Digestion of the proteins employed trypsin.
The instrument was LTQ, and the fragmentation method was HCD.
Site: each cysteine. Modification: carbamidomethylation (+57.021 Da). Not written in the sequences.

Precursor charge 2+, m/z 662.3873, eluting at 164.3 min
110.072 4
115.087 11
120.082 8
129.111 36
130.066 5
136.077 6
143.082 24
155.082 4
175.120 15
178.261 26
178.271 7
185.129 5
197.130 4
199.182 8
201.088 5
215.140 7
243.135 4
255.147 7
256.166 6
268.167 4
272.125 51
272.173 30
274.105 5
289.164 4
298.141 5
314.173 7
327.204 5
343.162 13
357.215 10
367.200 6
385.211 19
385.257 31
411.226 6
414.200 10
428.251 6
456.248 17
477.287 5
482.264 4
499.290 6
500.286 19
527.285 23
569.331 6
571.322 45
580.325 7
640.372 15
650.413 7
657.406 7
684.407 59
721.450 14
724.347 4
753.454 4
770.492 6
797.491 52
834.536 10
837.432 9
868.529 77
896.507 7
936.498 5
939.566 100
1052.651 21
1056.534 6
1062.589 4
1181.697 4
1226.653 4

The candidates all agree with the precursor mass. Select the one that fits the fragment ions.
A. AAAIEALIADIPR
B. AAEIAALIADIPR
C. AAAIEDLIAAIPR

The answer is B. Series b and y, matched ions: 16 for A, 18 for B and 9 for C.

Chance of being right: 99%
Interpreted peaks: a2 = 115.087 | b2 = 143.082 | y1 = 175.120 | IA internal = 185.129 | AE internal = 201.088 | EI-28 internal = 215.140 | EI internal = 243.135 | y2-17 = 255.147 | IAA internal = 256.166 | b3 = 272.125 | y2 = 272.173 | AEI internal = 314.173 | a4 = 357.215 | b4-18 = 367.200 | b4 = 385.211 | y3 = 385.257 | a5 = 428.251 | b5 = 456.248 | a6 = 499.290 | y4 = 500.286 | b6 = 527.285 | y5 = 571.322 | b7 = 640.372 | y6 = 684.407 | b8 = 753.454 | y7 = 797.491 | y8 = 868.529 | y9 = 939.566 | y10 = 1052.651 | y11 = 1181.697